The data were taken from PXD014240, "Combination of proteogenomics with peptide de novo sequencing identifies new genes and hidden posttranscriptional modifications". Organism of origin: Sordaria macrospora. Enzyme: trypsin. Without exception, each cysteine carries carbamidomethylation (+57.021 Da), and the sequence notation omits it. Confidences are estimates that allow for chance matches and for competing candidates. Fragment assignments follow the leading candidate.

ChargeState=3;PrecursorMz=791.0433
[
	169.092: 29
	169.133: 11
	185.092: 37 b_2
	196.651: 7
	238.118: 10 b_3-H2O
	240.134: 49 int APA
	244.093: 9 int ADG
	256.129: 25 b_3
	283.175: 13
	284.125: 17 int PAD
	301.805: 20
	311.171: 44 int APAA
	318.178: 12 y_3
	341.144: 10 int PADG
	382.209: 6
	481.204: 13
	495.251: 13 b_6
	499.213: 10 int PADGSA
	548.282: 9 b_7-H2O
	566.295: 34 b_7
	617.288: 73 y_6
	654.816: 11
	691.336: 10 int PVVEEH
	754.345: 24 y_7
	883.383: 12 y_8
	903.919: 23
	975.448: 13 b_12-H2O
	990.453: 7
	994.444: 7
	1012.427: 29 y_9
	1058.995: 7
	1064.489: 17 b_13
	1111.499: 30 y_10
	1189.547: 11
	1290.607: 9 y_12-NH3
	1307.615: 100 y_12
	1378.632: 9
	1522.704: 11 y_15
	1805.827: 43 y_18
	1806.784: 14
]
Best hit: SPAPAAAPADGSAPVVEEHPSDGNK
Match probability: 99%
Modifications: none; Calculated monoisotopic mass: 2370.1088 Da; Precursor mass error: -0.3 ppm; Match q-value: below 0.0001; From protein: Oxysterol-binding protein (SMACR_06422, A0A8S8ZH84); Residues: 9-33; Precursor neutral mass: 2370.108 Da; Stretches of unproven order: S1-P2, P4-A6, P8-D10, G11-A13, P14-V15, P20-D22, G23-K25